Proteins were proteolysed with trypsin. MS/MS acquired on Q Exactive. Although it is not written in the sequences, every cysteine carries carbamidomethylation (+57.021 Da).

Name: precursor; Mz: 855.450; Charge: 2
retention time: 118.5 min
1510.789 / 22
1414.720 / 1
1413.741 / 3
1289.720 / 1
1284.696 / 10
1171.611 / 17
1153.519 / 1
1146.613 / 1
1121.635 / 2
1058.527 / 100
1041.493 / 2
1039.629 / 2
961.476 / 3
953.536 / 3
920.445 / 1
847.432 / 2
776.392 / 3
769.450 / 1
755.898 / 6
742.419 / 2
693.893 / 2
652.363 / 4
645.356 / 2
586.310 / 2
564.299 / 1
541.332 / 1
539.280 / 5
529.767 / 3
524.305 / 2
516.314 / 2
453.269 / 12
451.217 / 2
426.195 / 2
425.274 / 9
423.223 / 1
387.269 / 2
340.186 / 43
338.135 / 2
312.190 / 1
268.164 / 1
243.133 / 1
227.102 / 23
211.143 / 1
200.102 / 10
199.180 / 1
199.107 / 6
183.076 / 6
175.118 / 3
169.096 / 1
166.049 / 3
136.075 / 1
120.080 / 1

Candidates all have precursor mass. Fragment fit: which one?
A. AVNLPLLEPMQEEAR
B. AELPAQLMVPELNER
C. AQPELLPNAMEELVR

AQPELLPNAMEELVR, choice C.

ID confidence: 99%
Explained peaks: y9 = 1058.527, int(PEL) = 340.186, int(PE) = 227.102, y13 = 1510.789, y10 = 1171.611, int(PELL) = 453.269, b2 = 200.102, y11 = 1284.696, b2-NH3 = 183.076, y13 2+ = 755.898, int(PE-CO) = 199.107, b5 = 539.280, b6 = 652.363, y1 = 175.118, y9 2+ = 529.767, y8 = 961.476, y6 = 776.392, y12 = 1413.741, y9-NH3 = 1041.493, y4 = 516.314, y10 2+ = 586.310, y7 = 847.432, b4 = 426.195, y5 = 645.356, y3 = 387.269, int(EL) = 243.133, int(LP) = 211.143